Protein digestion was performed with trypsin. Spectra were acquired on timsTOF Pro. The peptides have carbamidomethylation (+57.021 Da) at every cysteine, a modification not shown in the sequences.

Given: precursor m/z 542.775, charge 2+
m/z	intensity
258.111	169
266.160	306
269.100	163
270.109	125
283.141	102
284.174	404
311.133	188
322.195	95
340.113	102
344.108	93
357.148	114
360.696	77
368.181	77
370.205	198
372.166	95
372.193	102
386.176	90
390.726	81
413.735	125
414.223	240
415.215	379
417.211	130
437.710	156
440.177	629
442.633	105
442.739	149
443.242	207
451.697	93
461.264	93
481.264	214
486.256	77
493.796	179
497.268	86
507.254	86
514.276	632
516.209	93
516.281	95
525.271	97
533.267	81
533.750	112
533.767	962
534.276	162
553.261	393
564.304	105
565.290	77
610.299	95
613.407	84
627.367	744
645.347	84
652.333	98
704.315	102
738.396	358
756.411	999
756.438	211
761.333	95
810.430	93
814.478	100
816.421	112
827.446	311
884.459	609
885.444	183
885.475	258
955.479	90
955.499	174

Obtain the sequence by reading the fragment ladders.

The precursor at m/z 542.775 with charge 2+ has a neutral mass of 1083.535 Da.

For the y series, read from the C-terminus and start from water plus a proton (19.018):
y2 284.174: +265.156 = a gap that fits H + K (order open)
y3 415.215: +131.041 = M
y4 514.276: +99.061 = V
y5 627.367: +113.091 = L/I
y6 756.411: +129.044 = E
y7 827.446: +71.035 = A
y8 884.459: +57.013 = G
y9 955.499: +71.040 = A
Difference between MH+ and the last y ion: 129.04 = E

Combined: EAGAELVM<265.156>. These steps give only the mass of each gap. L = Leu or Ile.

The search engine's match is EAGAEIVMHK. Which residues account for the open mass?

Gap 265.156 -> HK (265.154)
Whole peptide: calculated 1083.538 Da, measured 1083.535.

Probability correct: 0.99
Assignments: 258.111 -> b(3), 266.160 -> y(2)-H2O, 284.174 -> y(2), 311.133 -> b(4)-H2O, 414.223 -> y(7)^2, 415.215 -> y(3), 440.177 -> b(5)-H2O, 442.739 -> y(8)^2, 481.264 -> int IVMH, 514.276 -> y(4), 533.767 -> precursor-H2O^2, 553.261 -> b(6)-H2O, 627.367 -> y(5), 652.333 -> b(7)-H2O, 738.396 -> y(6)-H2O, 756.411 -> y(6), 810.430 -> y(7)-NH3, 827.446 -> y(7), 884.459 -> y(8), 955.499 -> y(9)